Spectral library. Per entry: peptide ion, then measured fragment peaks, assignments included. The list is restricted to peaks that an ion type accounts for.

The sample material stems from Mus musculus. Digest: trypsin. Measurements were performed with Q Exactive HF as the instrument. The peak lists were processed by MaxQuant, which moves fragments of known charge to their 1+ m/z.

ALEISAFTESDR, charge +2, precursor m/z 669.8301
-----
157.134 ... 442 a2
175.119 ... 46 y1
185.129 ... 433 b2
201.124 ... 38 internal IS
215.139 ... 213 internal LE-CO
243.134 ... 219 internal LE
314.171 ... 357 b3
506.219 ... 29 y4
607.268 ... 126 y5
754.337 ... 452 y6
825.372 ... 302 y7
912.406 ... 999 y8
1025.490 ... 475 y9
1154.535 ... 245 y10
-----
How sure: 99%

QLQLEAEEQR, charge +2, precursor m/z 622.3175
-----
175.119 ... 99 y1
214.155 ... 363 a2
224.140 ... 243 b2-H2O
225.124 ... 189 b2-NH3
242.150 ... 276 b2
243.134 ... 27 internal LE
286.151 ... 43 y2-NH3
303.178 ... 210 y2
352.198 ... 222 b3-H2O
353.182 ... 734 b3-NH3
370.209 ... 128 b3
414.211 ... 16 y3-H2O
432.220 ... 134 y3
465.281 ... 17 b4-H2O
466.266 ... 81 b4-NH3
543.251 ... 17 y4-H2O
561.263 ... 220 y4
594.324 ... 42 b5-H2O
615.278 ... 25 y5-NH3
632.300 ... 804 y5
743.333 ... 99 y6-H2O
744.322 ... 16 y6-NH3
761.343 ... 775 y6
874.427 ... 999 y7
984.476 ... 219 y8-H2O
985.461 ... 182 y8-NH3
1002.486 ... 863 y8
1115.575 ... 66 y9
-----
How sure: 99%

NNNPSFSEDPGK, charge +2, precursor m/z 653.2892
-----
147.113 ... 29 y1
155.081 ... 188 internal PG
201.098 ... 23 a2
204.134 ... 70 y2
211.082 ... 24 b2-H2O
212.067 ... 318 b2-NH3
229.093 ... 518 b2
283.176 ... 44 y3-H2O
301.187 ... 750 y3
325.126 ... 28 b3-H2O
326.110 ... 142 b3-NH3
343.136 ... 157 b3
416.215 ... 99 y4
479.178 ... 29 internal FSED
632.289 ... 215 y6
663.262 ... 309 internal PSFSED
779.358 ... 169 y7
866.390 ... 110 y8
945.428 ... 25 y9-H2O
963.442 ... 999 y9
1077.489 ... 175 y10
-----
How sure: 99%